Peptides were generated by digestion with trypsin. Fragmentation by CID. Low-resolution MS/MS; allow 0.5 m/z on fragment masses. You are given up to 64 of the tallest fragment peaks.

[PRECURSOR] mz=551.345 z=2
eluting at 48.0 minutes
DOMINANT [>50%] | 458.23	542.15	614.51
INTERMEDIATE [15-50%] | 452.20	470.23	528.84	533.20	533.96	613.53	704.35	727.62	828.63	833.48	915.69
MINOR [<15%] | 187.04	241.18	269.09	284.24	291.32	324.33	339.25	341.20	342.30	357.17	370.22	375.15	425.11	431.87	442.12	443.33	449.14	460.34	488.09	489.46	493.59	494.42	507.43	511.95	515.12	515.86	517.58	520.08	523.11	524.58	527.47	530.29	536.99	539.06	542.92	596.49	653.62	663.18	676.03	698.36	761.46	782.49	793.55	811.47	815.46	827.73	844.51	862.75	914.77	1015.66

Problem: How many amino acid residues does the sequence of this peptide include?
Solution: 10 residues in total.

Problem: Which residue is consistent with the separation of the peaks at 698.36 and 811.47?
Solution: Measured gap 113.11 versus residue mass 113.08: a match to leucine or isoleucine (L/I).

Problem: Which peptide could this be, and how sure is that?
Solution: GESTIPLIK[Label:13C(6)15N(2)]K[Label:13C(6)15N(2)] (99%)

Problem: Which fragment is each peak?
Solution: 187.04 (b2), 291.32 (y2), 357.17 (b4-18), 375.15 (b4), 458.23 (y8^2+), 470.23 (b5-18), 517.58 (y4), 523.11 (y9^2+), 542.15 (precursor-18^2+), 596.49 (y5-18), 614.51 (y5), 698.36 (b7), 727.62 (y6), 793.55 (b8-18), 811.47 (b8), 828.63 (y7), 915.69 (y8)

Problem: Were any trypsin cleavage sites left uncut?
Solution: No missed cleavages.

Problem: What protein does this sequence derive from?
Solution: Transaldolase (NWMN_1672, A0A0H3K955), residues 98 to 107.